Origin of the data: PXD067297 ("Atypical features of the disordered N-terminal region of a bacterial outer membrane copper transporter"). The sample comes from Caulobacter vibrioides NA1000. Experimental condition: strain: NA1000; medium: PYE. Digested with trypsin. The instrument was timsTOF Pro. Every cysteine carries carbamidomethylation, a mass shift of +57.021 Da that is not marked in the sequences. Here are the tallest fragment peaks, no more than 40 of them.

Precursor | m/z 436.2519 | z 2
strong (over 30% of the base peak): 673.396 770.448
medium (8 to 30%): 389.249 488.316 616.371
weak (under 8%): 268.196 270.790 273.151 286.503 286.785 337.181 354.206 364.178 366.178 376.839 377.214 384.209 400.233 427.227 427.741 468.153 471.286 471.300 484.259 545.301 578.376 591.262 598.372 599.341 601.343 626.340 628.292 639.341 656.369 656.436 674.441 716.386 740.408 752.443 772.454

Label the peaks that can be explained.
- y3 +TLR, 389.249
- y4 +V, 488.316
- y5 +Q, 616.371
- y6 +G, 673.396
- y7 +P, 770.448
- y4-NH3, 471.286
- y6-NH3, 656.369
- y7-H2O, 752.443
- y7-NH3++, 377.214
- b4-H2O, 366.178
- precursor-NH3++, 427.741

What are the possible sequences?
TPGQVTLR
Chance of being right: 99%